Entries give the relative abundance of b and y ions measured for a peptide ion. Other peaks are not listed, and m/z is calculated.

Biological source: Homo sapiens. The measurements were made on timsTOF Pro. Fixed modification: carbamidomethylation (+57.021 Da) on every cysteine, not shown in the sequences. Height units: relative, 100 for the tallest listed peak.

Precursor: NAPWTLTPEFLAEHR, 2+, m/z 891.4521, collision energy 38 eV
283.140 ... 42 b3
570.267 ... 100 b5
683.351 ... 46 b6
772.410 ... 42 y6
784.399 ... 20 b7
998.505 ... 46 y8
1099.553 ... 44 y9
1212.637 ... 44 y10
1313.685 ... 38 y11
1499.764 ... 18 y12
1596.817 ... 36 y13

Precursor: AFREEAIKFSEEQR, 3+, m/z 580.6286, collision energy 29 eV
303.178 ... 43 y2
375.214 ... 13 b3
398.185 ... 35 y6²⁺
432.220 ... 42 y3
462.233 ... 55 y7²⁺
504.257 ... 12 b4
546.795 ... 30 b9²⁺
561.263 ... 32 y4
590.311 ... 28 b10²⁺
633.299 ... 64 b5
648.295 ... 93 y5
654.833 ... 26 b11²⁺
683.336 ... 23 y11²⁺
704.336 ... 78 b6
719.354 ... 72 b12²⁺
783.383 ... 16 b13²⁺
795.363 ... 72 y6
817.420 ... 100 b7
923.458 ... 6 y7
945.515 ... 46 b8

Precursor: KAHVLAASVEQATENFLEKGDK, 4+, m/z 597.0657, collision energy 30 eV
337.198 ... 100 b3
436.267 ... 10 b4
540.272 ... 63 y9²⁺
549.351 ... 24 b5
689.383 ... 24 y6
691.425 ... 62 b7
754.865 ... 43 y13²⁺
778.457 ... 26 b8
836.451 ... 53 y7
877.525 ... 41 b9
1006.568 ... 26 b10
1251.622 ... 34 y11

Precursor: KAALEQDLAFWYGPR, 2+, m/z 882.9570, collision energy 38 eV
329.193 ... 46 y3
384.261 ... 100 b4
492.257 ... 64 y4
513.303 ... 34 b5
641.362 ... 29 b6
678.336 ... 76 y5
756.389 ... 56 b7
825.404 ... 28 y6
869.473 ... 20 b8
896.441 ... 26 y7
1009.525 ... 22 y8
1087.578 ... 42 b10
1124.552 ... 9 y9
1252.611 ... 43 y10
1381.654 ... 36 y11
1436.721 ... 34 b12
1565.775 ... 9 y13
1636.812 ... 22 y14

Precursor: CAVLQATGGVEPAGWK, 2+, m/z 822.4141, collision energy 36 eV
331.143 ... 100 b3
444.228 ... 13 b4
558.303 ... 44 y5
643.323 ... 67 b6
687.346 ... 40 y6
744.371 ... 37 b7
786.414 ... 14 y7
858.414 ... 51 b9
900.457 ... 47 y9
957.482 ... 54 b10
1001.505 ... 53 y10
1072.542 ... 56 y11
1183.578 ... 37 b12
1200.601 ... 96 y12
1313.685 ... 29 y13
1412.753 ... 13 y14

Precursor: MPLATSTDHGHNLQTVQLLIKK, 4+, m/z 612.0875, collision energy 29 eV
275.208 ... 51 y2
388.292 ... 61 y3
413.222 ... 25 b4
501.376 ... 41 y4
514.269 ... 50 b5
535.850 ... 47 y9²⁺
574.761 ... 100 b11²⁺
614.460 ... 25 y5
631.783 ... 26 b12²⁺
649.414 ... 11 y11²⁺
742.519 ... 81 y6
746.454 ... 39 y13²⁺
802.878 ... 56 b15²⁺
841.587 ... 58 y7
916.441 ... 49 b17²⁺
923.021 ... 42 y16²⁺
942.635 ... 50 y8
1017.061 ... 78 y18²⁺
1052.579 ... 33 y19²⁺
1070.693 ... 26 y9
1109.121 ... 39 y20²⁺
1183.777 ... 51 y10

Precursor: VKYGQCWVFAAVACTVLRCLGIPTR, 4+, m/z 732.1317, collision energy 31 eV
272.166 ... 69 y5²⁺
373.219 ... 47 y3
391.234 ... 36 b3
461.716 ... 50 b7²⁺
543.316 ... 34 y9²⁺
543.325 ... 54 y5
592.850 ... 29 y10²⁺
620.303 ... 35 b10²⁺
643.374 ... 49 y11²⁺
655.821 ... 48 b11²⁺
705.355 ... 45 b12²⁺
723.389 ... 66 y12²⁺
736.345 ... 24 b6
740.874 ... 25 b13²⁺
758.908 ... 100 y13²⁺
808.442 ... 70 y14²⁺
816.440 ... 9 y7
843.961 ... 28 y15²⁺
879.479 ... 41 y16²⁺
922.424 ... 58 b7
953.013 ... 23 y17²⁺
1021.492 ... 45 b8
1135.555 ... 54 b19²⁺
1168.561 ... 19 b9
1220.608 ... 79 b21²⁺
1239.598 ... 18 b10

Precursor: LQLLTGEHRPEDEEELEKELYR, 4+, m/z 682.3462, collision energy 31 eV
242.150 ... 77 b2
355.234 ... 50 b3
451.266 ... 21 y3
475.769 ... 52 y7²⁺
540.290 ... 100 y8²⁺
580.309 ... 9 y4
604.812 ... 50 y9²⁺
669.333 ... 50 y10²⁺
708.404 ... 36 y5
791.368 ... 59 y12²⁺
837.446 ... 53 y6
839.894 ... 62 y13²⁺
888.924 ... 83 b15²⁺
950.531 ... 46 y7
986.474 ... 47 y15²⁺
1130.030 ... 49 y18²⁺

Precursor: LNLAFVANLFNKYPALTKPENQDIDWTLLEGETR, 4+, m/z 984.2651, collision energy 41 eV
228.134 ... 19 b2
276.167 ... 47 y2
341.218 ... 53 b3
352.682 ... 58 y6²⁺
405.209 ... 22 y3
409.224 ... 54 y7²⁺
412.255 ... 37 b4
462.231 ... 74 y4
559.324 ... 59 b5
591.273 ... 91 y5
658.392 ... 47 b6
673.385 ... 34 b12²⁺
704.357 ... 100 y6
729.429 ... 7 b7
754.917 ... 16 b13²⁺
817.441 ... 49 y7
838.962 ... 60 b15²⁺
843.472 ... 18 b8
895.504 ... 26 b16²⁺
918.489 ... 36 y8
946.027 ... 44 b17²⁺
956.556 ... 7 b9
958.455 ... 8 y16²⁺
1022.503 ... 9 y17²⁺
1073.027 ... 18 y18²⁺
1103.625 ... 45 b10
1104.568 ... 29 y9
1129.569 ... 43 y19²⁺
1213.614 ... 44 y21²⁺
1217.668 ... 33 b11
1219.595 ... 35 y10
1301.687 ... 42 b23²⁺
1332.679 ... 7 y11
1345.763 ... 7 b12
1358.229 ... 16 b24²⁺
1415.742 ... 66 b25²⁺
1416.214 ... 16 y24²⁺
1508.782 ... 28 b26²⁺
1508.826 ... 15 b13
1546.290 ... 15 y26²⁺
1559.306 ... 8 b27²⁺

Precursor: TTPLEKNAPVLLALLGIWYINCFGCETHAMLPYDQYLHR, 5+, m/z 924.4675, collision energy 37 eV
425.262 ... 8 y3
526.293 ... 100 b10²⁺
542.282 ... 27 b5
546.267 ... 23 y8²⁺
582.835 ... 39 b11²⁺
588.325 ... 55 y4
602.809 ... 9 y9²⁺
639.377 ... 57 b12²⁺
674.895 ... 87 b13²⁺
716.384 ... 19 y5
731.437 ... 30 b14²⁺
772.377 ... 16 y12²⁺
784.420 ... 18 b7
816.490 ... 46 b16²⁺
855.457 ... 20 b8
966.072 ... 23 b18²⁺
967.438 ... 65 y15²⁺
994.474 ... 38 y7
995.949 ... 43 y16²⁺
1051.578 ... 20 b10
1069.483 ... 71 y17²⁺
1091.527 ... 45 y8
1149.498 ... 59 y18²⁺
1164.662 ... 16 b11
1204.611 ... 23 y9
1206.520 ... 27 y19²⁺
1263.062 ... 64 y20²⁺
1277.746 ... 7 b12
1344.593 ... 17 y21²⁺
1348.783 ... 16 b13
1406.688 ... 7 y11
1437.633 ... 30 y22²⁺
1494.175 ... 28 y23²⁺
1522.686 ... 60 y24²⁺

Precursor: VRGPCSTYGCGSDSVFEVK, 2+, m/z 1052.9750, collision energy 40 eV
256.177 ... 82 b2
708.393 ... 89 y6
1347.589 ... 61 y12
1397.557 ... 100 b13
1695.699 ... 52 y15

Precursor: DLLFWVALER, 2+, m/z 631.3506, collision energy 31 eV
229.118 ... 71 b2
342.202 ... 89 b3
417.246 ... 33 y3
488.283 ... 68 y4
489.271 ... 32 b4
587.351 ... 48 y5
675.350 ... 77 b5
773.430 ... 89 y6
774.419 ... 47 b6
920.499 ... 100 y7
1033.583 ... 33 y8